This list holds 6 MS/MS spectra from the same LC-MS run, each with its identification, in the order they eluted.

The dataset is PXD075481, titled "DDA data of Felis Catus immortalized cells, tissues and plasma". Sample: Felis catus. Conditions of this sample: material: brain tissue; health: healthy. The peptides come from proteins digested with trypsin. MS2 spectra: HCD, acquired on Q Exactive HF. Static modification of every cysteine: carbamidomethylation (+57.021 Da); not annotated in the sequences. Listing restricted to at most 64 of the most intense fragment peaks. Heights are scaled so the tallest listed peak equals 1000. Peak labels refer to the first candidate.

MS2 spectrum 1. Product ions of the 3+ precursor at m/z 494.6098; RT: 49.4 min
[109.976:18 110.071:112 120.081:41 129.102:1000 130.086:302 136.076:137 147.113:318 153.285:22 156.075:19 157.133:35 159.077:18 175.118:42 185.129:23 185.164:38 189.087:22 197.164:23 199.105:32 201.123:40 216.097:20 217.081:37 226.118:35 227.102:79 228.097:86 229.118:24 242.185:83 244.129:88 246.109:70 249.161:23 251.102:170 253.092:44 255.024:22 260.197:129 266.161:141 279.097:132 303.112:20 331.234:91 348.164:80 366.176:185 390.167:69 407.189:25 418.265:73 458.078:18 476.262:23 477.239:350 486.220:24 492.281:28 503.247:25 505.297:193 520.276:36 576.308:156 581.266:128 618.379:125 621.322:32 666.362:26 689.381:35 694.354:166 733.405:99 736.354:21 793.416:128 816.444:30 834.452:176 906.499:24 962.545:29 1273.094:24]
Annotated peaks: {"y1+ +K": 147.113, "y2+ +L": 260.197, "y3+ +A": 331.234, "y4+ +S": 418.265, "y5+ +S": 505.297, "y6+ +I": 618.379, "y7+ +D": 733.405, "y8+ +T": 834.452, "y9+ +K": 962.545, "b2+ +KD": 244.129, "b3+ +Y": 407.189, "b4+ +L": 520.276, "y1-H2O+": 129.102, "y1-NH3+": 130.086, "y2-H2O+": 242.185, "y4-NH3++": 201.123, "y8-H2O+": 816.444, "b2-H2O+": 226.118, "b2-NH3+": 227.102, "b3-NH3+": 390.167, "b4-NH3+": 503.247, "a4+": 492.281, "int(SSA-H2O)": 228.097, "int(SSA)": 246.109, "imm. Y": 136.076}
Best hit: KDYLKTDISSALK (confidence 99%)
Theoretical neutral mass: 1480.8137 Da; Intensity explained: 57%; Backbone bonds with an ion: 11 of 12; Organism: Felis catus

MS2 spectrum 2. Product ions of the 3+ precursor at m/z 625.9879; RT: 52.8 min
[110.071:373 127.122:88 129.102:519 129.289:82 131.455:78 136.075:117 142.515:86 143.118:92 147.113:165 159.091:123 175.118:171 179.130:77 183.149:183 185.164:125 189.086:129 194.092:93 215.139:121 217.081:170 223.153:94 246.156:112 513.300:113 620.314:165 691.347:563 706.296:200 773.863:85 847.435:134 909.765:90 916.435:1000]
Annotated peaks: {"y1+ +R": 175.118, "y2+ +A": 246.156, "y6+": 706.296, "y8+ +PL": 916.435, "b7+": 620.314, "b8+ +A": 691.347, "b10+ +VG": 847.435, "int(SE-CO)": 189.086, "int(SE)": 217.081, "imm. H": 110.071}
Best hit: HVSPAGAAVGIPLSEDEAR (confidence 90%)
Theoretical neutral mass: 1874.9486 Da; Intensity explained: 56%; Backbone bonds with an ion: 7 of 18; Organism: Felis catus

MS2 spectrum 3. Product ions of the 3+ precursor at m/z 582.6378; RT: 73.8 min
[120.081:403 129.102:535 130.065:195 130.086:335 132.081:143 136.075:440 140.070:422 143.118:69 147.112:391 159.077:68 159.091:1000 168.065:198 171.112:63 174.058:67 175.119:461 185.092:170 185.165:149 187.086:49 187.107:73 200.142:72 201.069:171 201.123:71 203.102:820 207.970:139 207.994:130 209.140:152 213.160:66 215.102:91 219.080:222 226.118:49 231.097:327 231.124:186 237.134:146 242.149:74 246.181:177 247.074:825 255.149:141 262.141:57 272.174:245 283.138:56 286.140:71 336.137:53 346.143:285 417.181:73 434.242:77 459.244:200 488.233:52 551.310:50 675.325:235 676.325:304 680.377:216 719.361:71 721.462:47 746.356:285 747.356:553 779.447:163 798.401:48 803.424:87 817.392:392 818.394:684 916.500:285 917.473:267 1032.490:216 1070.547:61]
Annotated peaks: {"y1+ +K": 147.112, "y2+ +V": 246.181, "y4+ +GM": 434.242, "y6+ +VF": 680.377, "y7+ +V": 779.447, "y8+ +H": 916.500, "y10++ +GK": 551.310, "b2+ +TE": 231.097, "y1-H2O+": 129.102, "y1-NH3+": 130.086, "a2+": 203.102, "int(LDG)": 286.140, "int(FGM)": 336.137, "imm. F": 120.081, "imm. W": 159.091}
Best hit: TEWLDGKHVVFGMVK (confidence 99%)
Theoretical neutral mass: 1744.8971 Da; Intensity explained: 34%; Backbone bonds with an ion: 8 of 14

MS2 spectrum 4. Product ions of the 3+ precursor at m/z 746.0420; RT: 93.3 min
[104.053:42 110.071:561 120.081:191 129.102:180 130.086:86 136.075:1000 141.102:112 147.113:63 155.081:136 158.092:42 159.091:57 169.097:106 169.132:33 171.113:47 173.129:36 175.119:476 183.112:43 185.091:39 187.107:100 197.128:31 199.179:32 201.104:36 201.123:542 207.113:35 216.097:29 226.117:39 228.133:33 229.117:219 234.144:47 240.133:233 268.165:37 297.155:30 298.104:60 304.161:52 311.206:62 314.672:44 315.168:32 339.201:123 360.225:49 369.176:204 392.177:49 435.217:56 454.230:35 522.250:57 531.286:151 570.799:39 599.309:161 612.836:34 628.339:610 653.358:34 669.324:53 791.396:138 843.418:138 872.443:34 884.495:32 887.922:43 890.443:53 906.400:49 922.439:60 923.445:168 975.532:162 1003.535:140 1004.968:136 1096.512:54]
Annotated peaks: {"y1+ +K": 147.113, "y2+ +S": 234.144, "y5+ +GSG": 435.217, "y6+ +S": 522.250, "y7+ +F": 669.324, "y12+": 1096.512, "b7+": 890.443, "b8+ +L": 1003.535, "b9++ +H": 570.799, "b10++ +G": 599.309, "y1-H2O+": 129.102, "y1-NH3+": 130.086, "b7-H2O+": 872.443, "a8+": 975.532, "imm. H": 110.071, "imm. F": 120.081, "imm. Y": 136.075, "imm. W": 159.091}
Best hit: WRYPSLSLHGIEGAFSGSGSK (confidence 90%)
Theoretical neutral mass: 2235.1073 Da; Intensity explained: 38%; Backbone bonds with an ion: 9 of 20; Organism: Felis catus

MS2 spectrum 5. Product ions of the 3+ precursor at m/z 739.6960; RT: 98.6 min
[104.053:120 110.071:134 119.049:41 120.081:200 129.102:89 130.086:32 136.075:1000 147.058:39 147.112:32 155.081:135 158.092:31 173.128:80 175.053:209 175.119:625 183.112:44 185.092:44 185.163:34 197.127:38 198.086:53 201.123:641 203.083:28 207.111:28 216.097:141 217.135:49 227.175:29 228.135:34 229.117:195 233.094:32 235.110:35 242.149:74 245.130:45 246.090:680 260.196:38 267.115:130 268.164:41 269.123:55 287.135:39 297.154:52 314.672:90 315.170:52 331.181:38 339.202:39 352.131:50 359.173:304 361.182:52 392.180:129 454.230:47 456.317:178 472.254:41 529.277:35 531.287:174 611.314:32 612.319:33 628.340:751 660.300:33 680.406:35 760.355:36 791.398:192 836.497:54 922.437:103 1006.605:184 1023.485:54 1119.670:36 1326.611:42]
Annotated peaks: {"y1+ +R": 175.119, "y3+ +AD": 361.182, "y5+ +GI": 531.287, "y6+ +P": 628.340, "y6++": 314.672, "y7+ +Y": 791.398, "b2+ +DL": 229.117, "b3+ +Y": 392.180, "y1-NH3+": 158.092, "y6-NH3+": 611.314, "b6-H2O+": 660.300, "b7-NH3+": 760.355, "a2+": 201.123, "int(PG)": 155.081, "int(NT-H2O)": 198.086, "int(NT)": 216.097, "int(GIA)": 242.149, "int(PGI)": 268.164, "int(ANT-H2O)": 269.123, "int(ANT)": 287.135, "int(PGIA)": 339.202, "int(PGIAD)": 454.230, "imm. M": 104.053, "imm. Y": 136.075}
Best hit: DLYANTVLSGGSTM(+15.99)YPGIADR (confidence 90%)
Theoretical neutral mass: 2216.0419 Da; Intensity explained: 58%; Backbone bonds with an ion: 7 of 20; Organism: Felis catus

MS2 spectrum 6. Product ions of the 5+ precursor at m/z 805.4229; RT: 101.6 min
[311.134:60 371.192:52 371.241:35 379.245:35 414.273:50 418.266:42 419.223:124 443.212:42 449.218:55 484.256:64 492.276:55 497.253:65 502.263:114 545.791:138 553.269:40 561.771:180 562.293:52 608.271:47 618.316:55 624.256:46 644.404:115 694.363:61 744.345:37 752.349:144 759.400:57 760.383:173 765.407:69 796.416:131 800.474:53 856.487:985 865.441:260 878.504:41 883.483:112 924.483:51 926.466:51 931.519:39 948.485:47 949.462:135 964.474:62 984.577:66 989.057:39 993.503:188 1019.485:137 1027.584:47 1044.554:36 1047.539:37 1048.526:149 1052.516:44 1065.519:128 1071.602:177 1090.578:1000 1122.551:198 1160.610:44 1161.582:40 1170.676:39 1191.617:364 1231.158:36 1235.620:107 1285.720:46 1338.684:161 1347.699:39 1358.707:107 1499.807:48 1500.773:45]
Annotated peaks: {"y6+": 644.404, "y8+ +PD": 856.487, "y9+ +K": 984.577, "y10+ +S": 1071.602, "y11+ +V": 1170.676, "y12+ +D": 1285.720, "y14+ +DV": 1499.807, "y18++": 989.057, "y22++": 1231.158, "b3+ +KLH": 379.245, "b6+ +DEE": 752.349, "b7+ +I": 865.441, "b8+ +Q": 993.503, "b8++": 497.253, "b9+ +E": 1122.551, "b9++": 561.771, "b10+ +L": 1235.620, "b10++": 618.316, "y19-NH3++": 1044.554, "b9-NH3++": 553.269, "int(EIQ)": 371.192, "int(IDVD)": 443.212}
Best hit: KLHDEEIQELQAQIQDQHVQIDVDVSKPDLTAALR (confidence 90%)
Theoretical neutral mass: 4022.0709 Da; Intensity explained: 40%; Backbone bonds with an ion: 15 of 34; Organism: Felis catus